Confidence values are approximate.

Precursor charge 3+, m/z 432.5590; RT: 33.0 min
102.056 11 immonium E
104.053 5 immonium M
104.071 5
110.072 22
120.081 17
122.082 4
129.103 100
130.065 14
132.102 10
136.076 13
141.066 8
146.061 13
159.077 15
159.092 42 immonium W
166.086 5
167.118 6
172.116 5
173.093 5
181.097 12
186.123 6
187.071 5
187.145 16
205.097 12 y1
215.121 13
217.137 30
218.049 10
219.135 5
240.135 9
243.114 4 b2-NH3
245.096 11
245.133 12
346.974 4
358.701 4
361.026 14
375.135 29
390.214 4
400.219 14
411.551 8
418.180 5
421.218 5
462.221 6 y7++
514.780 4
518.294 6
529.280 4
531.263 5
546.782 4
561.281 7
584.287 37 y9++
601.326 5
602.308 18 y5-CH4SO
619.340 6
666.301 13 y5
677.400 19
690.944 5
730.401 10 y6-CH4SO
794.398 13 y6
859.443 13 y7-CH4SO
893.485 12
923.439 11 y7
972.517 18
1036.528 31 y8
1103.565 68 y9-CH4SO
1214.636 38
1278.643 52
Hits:
1. KMLEKARM[+15.9949]SW, 0.99
Elemental formula: C56H94N16O15S2; Theoretical neutral mass: 1294.6526 Da; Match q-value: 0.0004; Species: Homo sapiens

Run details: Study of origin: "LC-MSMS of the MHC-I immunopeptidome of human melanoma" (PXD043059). Organism(s): Homo sapiens. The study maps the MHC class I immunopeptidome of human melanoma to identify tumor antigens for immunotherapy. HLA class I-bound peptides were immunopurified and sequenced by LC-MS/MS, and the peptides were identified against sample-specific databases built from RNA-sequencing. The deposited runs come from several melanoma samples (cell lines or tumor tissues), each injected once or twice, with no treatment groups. Sample conditions: extract: MHC class I immunoprecipitated peptides. Data were acquired on peptides that had not been treated with a protease. Note that the instrument was orbitrap.